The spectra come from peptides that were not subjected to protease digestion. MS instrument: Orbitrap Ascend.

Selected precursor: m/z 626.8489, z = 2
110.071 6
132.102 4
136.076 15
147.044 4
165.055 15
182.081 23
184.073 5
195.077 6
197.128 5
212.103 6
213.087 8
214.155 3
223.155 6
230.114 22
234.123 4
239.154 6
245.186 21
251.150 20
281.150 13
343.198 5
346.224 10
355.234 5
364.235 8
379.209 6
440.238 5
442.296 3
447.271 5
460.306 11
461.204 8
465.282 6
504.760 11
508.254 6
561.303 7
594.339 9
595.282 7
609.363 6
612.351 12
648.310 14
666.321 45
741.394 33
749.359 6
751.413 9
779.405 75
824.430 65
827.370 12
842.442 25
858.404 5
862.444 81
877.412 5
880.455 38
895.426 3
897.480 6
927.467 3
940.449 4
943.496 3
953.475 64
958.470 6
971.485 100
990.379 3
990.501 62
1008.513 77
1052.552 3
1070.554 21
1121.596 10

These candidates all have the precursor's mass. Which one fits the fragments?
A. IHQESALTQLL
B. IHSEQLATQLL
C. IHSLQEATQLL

A - IHQESALTQLL. The counts of b and y ions that match are 13 for A, 10 for B and 9 for C.

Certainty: 99%
Labelled peaks: 862.444: b_8-18 | 1008.513: b_9 | 779.405: b_7 | 990.501: b_9-18 | 666.321: b_6 | 880.455: b_8 | 230.114: internal TQ | 245.186: y_2 | 251.150: b_2 | 648.310: b_6-18 | 504.760: b_9^2 | 1121.596: b_10 | 751.413: a_7 | 561.303: b_10^2 | 595.282: b_5 | 110.071: imm. H | 508.254: b_4 | 379.209: b_3 | 223.155: a_2 | 212.103: internal TQ-18 | 355.234: y_3-18 | 343.198: internal LTQ | 132.102: y_1
Another precursor seems to contribute: HLITFETEVY (2+), giving 182.081: y_1 | 281.150: y_2 | 364.235: b_3 | 465.282: b_4 | 612.351: b_5 | 741.394: b_6 | 842.442: b_7 | 971.485: b_8 | 1070.554: b_9